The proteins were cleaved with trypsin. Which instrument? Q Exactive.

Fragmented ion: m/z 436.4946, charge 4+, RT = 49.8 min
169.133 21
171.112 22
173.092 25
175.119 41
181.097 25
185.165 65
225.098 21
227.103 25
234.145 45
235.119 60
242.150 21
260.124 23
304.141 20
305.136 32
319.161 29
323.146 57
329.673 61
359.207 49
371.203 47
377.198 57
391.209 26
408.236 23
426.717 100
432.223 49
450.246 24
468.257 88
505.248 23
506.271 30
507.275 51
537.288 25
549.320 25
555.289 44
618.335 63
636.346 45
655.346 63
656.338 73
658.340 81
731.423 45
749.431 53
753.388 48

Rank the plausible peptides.
GQHILSLIQPTSPHSK
Confidence: 99%

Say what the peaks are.
234.145 y2
371.203 y3
468.257 y4
555.289 y5
656.338 y6
753.388 y7
377.198 y7 2+
323.146 b3
549.320 b5
636.346 b6
749.431 b7
450.246 y4-H2O
432.223 y8-H2O 2+
305.136 b3-H2O
618.335 b6-H2O
731.423 b7-H2O
225.098 internal HS
235.119 internal PH
242.150 internal IQ